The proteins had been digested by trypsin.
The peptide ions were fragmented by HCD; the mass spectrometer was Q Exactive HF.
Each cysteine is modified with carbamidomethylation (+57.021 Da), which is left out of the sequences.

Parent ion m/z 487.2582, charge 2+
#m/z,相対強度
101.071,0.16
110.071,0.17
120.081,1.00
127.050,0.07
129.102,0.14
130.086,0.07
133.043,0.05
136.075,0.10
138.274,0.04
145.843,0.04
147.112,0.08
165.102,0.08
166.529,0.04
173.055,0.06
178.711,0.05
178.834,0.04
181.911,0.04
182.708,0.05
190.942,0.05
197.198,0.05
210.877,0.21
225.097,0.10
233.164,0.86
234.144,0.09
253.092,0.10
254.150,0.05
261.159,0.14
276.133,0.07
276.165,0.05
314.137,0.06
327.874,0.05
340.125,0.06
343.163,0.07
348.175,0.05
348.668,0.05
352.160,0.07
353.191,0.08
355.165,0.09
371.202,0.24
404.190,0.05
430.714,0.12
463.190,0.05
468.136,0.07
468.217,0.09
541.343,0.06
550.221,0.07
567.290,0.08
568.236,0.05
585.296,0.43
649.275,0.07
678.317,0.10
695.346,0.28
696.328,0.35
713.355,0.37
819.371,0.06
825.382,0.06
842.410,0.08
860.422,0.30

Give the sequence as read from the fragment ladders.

Precursor m/z 487.2582 at 2+ works out to 972.502 Da neutral mass.

From the C-terminus, the y series, with water plus one proton (19.018) as its origin:
y1 147.112: +128.094 = K
y2 234.144: +87.032 = S
y3 371.202: +137.058 = H
y5 585.296: +214.094 = possibly D + V
y6 713.355: +128.059 = Q
y7 860.422: +147.067 = F
How far from the last y ion to MH+? 113.09 = L/I

Partial sequence: LFQ[214.094 Da]HSK. L = Leu or Ile.

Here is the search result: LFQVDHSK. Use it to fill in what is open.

214.094 = VD (calculated 214.095)
Whole peptide: calculated 972.503 Da, measured 972.502.

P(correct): 0.99
Fragment annotation: {"y1": 147.112, "y2": 234.144, "y3": 371.202, "y5": 585.296, "y6": 713.355, "y7": 860.422, "y7++": 430.714, "b2": 261.159, "y1-H2O": 129.102, "y1-NH3": 130.086, "y3-H2O": 353.191, "y4-H2O": 468.217, "y5-H2O": 567.290, "y6-H2O": 695.346, "y6-NH3": 696.328, "y6-H2O++": 348.175, "y6-NH3++": 348.668, "y7-H2O": 842.410, "a2": 233.164, "internal HS": 225.097, "internal DH": 253.092, "internal FQ": 276.133, "internal DHS": 340.125, "internal VDH": 352.160, "immonium Q": 101.071, "immonium H": 110.071, "immonium F": 120.081}